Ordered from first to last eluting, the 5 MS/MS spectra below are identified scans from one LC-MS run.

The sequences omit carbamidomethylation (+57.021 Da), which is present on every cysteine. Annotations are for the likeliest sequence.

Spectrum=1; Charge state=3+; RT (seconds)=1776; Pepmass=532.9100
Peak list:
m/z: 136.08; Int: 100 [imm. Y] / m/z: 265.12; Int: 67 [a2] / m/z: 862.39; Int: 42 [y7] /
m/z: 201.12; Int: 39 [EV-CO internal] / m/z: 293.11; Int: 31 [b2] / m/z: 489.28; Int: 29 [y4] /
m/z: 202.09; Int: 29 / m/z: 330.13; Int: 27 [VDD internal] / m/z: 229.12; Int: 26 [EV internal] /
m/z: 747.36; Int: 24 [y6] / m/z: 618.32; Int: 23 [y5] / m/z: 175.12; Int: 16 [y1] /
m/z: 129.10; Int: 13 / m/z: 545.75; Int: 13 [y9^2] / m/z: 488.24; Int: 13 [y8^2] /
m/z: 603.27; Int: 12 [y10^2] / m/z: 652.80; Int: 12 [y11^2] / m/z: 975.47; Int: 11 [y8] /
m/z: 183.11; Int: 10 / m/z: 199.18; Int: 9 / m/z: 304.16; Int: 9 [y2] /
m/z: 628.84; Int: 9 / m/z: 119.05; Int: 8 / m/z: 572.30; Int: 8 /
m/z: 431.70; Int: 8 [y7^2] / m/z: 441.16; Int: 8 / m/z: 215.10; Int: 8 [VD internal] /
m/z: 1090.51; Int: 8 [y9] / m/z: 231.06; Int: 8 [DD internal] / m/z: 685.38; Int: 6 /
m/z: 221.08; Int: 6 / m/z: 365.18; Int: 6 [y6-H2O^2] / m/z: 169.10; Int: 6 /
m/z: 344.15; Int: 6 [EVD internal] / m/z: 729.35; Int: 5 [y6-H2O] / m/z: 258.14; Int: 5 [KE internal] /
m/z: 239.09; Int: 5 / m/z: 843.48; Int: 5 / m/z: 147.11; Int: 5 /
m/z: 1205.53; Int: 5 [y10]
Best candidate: YEVDDIDEEGKER
Confidence: 0.90

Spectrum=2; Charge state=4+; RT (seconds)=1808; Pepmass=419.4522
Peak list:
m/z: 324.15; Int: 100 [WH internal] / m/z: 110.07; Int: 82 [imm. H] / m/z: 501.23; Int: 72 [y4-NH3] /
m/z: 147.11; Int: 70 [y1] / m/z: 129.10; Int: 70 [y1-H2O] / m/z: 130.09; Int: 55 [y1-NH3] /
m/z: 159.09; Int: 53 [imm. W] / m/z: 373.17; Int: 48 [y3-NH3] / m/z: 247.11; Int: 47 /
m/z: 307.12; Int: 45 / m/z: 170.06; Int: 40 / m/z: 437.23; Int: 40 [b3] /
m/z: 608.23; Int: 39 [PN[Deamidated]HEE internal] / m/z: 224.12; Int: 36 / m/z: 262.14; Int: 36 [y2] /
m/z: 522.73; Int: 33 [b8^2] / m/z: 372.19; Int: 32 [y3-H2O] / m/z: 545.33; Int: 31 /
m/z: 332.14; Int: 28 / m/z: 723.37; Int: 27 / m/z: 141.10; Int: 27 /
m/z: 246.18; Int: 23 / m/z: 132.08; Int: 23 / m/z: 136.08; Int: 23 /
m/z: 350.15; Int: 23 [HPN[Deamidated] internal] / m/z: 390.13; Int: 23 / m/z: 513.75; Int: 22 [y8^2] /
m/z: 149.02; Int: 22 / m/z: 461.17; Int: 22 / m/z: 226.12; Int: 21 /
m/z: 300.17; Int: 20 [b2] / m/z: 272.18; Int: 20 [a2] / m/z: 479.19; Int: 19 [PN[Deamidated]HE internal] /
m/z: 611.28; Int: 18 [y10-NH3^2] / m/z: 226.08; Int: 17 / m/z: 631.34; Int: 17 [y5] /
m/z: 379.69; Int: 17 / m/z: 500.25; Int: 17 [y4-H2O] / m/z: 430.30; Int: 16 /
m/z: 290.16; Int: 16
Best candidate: LWHPN[Deamidated]HEELQQDK
Confidence: 0.99

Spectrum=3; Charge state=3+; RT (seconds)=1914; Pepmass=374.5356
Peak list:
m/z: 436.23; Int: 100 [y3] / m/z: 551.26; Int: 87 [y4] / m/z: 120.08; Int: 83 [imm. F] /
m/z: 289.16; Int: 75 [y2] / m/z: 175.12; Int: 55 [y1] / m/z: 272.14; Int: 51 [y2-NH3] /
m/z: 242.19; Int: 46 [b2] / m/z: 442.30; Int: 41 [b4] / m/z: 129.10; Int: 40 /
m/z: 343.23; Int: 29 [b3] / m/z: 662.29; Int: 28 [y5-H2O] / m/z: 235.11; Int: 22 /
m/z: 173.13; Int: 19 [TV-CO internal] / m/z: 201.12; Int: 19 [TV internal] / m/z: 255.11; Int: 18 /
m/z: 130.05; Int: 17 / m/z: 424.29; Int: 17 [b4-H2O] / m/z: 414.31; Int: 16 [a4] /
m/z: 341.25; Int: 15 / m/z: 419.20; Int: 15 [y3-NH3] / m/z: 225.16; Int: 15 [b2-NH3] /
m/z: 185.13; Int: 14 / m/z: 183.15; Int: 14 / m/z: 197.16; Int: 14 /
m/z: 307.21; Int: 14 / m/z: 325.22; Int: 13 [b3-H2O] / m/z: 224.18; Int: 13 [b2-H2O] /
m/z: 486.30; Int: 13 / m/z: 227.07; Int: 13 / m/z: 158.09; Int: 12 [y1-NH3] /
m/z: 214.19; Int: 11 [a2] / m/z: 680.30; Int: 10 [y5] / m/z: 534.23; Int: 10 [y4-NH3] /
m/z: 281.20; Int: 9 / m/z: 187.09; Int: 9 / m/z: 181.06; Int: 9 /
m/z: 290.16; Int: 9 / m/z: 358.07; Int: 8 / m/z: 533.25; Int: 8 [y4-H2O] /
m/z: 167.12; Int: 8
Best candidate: KLTVEDFNR
Confidence: 0.99

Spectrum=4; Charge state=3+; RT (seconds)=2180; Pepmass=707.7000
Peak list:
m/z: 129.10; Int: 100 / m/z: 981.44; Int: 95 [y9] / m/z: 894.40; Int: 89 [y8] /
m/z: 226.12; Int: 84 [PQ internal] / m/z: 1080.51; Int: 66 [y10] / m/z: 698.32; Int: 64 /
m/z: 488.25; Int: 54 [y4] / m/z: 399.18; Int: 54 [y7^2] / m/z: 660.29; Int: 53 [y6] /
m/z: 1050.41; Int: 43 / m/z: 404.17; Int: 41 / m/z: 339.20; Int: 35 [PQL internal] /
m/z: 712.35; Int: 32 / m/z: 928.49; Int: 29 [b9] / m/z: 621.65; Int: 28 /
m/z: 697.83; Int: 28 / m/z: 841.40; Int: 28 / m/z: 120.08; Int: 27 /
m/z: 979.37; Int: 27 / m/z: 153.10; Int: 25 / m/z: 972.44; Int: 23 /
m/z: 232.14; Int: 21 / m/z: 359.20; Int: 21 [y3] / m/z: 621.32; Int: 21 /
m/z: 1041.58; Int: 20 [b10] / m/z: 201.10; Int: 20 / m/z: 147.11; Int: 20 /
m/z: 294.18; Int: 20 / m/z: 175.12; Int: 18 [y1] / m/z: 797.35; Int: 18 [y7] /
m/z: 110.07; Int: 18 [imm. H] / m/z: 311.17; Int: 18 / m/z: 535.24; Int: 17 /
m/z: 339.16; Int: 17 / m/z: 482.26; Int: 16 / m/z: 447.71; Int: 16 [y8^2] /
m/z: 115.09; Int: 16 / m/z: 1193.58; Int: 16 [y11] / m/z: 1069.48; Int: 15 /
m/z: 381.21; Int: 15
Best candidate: KMPQLTASAIVSPHGDESPR
Confidence: 0.90

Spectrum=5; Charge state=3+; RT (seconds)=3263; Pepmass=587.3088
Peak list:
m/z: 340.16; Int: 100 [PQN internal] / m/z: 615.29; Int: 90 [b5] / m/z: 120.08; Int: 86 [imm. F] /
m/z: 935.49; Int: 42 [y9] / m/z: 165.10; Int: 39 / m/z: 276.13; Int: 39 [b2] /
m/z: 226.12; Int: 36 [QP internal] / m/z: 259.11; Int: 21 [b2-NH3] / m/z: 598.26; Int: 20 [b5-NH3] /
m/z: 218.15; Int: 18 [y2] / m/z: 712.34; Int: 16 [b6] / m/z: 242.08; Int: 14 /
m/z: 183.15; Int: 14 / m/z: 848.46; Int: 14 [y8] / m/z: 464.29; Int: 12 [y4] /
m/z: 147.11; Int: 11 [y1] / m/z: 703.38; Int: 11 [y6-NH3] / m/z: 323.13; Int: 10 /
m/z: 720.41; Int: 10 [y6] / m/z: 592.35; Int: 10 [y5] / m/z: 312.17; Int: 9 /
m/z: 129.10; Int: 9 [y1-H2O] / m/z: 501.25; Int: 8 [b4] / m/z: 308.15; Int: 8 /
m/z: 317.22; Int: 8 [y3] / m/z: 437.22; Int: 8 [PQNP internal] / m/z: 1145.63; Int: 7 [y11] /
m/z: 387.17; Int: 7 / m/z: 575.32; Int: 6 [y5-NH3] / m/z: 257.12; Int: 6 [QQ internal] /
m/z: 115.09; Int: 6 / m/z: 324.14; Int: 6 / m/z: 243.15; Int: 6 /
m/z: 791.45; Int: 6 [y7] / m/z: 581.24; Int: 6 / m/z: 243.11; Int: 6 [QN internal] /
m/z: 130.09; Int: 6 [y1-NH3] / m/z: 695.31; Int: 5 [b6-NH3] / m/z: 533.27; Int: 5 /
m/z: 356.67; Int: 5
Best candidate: FQPQNPLSGAQQFVAK
Confidence: 0.99

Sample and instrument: Taxonomy: Homo sapiens. The protease used was trypsin. Ions fragmented via HCD.